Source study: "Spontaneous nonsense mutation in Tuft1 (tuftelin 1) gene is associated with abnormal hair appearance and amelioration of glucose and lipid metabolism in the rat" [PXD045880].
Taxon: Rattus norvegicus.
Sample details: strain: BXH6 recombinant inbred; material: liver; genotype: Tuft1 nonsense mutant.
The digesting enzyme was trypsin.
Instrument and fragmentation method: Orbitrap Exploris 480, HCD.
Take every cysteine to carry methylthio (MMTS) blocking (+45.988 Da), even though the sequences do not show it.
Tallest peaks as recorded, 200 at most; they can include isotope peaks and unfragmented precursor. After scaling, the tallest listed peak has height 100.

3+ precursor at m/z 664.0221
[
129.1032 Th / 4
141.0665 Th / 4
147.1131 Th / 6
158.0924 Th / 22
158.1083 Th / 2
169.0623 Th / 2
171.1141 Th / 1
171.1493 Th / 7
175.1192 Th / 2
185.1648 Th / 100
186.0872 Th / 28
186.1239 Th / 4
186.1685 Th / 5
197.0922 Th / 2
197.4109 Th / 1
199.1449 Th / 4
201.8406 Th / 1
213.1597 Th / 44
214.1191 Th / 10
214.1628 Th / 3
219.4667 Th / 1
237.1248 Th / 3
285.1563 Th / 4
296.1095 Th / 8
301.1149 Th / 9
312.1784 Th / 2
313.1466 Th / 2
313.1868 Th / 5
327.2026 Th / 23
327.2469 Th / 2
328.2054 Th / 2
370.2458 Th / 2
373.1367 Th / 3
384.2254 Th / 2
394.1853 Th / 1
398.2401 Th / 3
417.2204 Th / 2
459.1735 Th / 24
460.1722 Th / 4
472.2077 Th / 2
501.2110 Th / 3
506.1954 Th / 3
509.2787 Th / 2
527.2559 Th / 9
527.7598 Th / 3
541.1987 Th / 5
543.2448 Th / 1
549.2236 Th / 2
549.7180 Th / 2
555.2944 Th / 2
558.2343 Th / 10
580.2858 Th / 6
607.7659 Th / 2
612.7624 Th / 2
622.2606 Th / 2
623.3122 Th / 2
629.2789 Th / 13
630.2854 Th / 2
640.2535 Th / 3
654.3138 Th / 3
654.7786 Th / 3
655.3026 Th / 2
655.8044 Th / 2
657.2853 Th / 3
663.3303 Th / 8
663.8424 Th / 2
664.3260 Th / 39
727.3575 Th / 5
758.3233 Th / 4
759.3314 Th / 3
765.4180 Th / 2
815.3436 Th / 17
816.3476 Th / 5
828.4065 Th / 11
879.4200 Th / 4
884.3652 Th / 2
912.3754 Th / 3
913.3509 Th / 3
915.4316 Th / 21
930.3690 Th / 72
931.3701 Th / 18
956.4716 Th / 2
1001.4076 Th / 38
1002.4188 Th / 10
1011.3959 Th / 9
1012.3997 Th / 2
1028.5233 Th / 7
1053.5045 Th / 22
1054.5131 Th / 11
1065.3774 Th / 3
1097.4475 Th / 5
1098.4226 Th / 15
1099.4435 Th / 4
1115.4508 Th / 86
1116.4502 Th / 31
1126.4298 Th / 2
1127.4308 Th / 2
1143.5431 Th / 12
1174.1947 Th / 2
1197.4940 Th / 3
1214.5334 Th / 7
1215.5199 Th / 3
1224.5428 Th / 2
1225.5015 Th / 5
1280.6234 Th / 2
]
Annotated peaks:
y1 +R	175.1192
y2 +H	312.1784
y8	956.4716
y9 +P	1053.5045
y9++	527.2559
y12 +GAV	1280.6234
b2 +VV	199.1449
b3 +N	313.1868
y1-NH3	158.0924
a2	171.1493
y9++ isotope	527.7598
y9 isotope	1054.5131
Match: VVNVANLGAVPSSQDNIHR
Reliability: highly likely
Modified residues: none
Calculated monoisotopic mass: 1989.0392 Da
Precursor mass error: +2.7 ppm
Explained intensity: 10%
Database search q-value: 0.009
Protein: AP-3 complex subunit beta (Ap3b1, A0ABK0LIE5)
Residues: 1031-1049
Organism: Rattus norvegicus
Residues whose order the peaks leave open: V4-L7, G8-V10, S12-I17